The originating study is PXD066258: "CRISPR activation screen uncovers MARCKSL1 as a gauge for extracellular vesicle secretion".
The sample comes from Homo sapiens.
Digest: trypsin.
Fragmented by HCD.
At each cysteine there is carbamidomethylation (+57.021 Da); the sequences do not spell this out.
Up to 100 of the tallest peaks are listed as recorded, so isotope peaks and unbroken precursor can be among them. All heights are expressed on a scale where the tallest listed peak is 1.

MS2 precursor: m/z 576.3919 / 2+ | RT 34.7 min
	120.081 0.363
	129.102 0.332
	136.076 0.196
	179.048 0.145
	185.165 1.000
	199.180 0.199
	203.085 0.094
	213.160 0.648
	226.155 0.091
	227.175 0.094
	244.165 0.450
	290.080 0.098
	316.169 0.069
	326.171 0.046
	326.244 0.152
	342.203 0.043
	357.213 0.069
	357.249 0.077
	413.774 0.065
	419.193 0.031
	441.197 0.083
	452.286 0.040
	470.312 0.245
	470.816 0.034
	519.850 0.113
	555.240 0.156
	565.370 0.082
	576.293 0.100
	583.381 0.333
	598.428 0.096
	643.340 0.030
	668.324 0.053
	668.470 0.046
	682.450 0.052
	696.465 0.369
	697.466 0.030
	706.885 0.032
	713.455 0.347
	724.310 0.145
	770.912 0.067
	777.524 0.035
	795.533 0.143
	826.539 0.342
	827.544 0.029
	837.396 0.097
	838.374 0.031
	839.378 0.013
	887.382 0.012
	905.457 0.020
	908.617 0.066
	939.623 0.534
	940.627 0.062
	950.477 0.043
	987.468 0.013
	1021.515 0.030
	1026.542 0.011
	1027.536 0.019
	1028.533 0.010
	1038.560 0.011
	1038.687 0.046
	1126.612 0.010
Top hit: LVLIDKLLPK - 99%
Modified residues: none | Chemical formula: C56H102N12O13 | Calculated monoisotopic mass: 1150.7689 Da | Bond coverage: 8 of 9 | Residues the ladder does not order: P9-K10
Fragment matches:
244.165 y2
357.249 y3
598.428 y5
713.455 y6
826.539 y7
413.774 y7++
939.623 y8
470.312 y8++
1038.687 y9
519.850 y9++
213.160 b2
326.244 b3
682.450 b6
795.533 b7
908.617 b8
129.102 y1-H2O
226.155 y2-H2O
777.524 b7-H2O
185.165 a2
199.180 internal-LI-CO
227.175 internal-LI
342.203 internal-LID
357.213 internal-IDK
470.816 y8++ 13C
827.544 y7 13C
940.627 y8 13C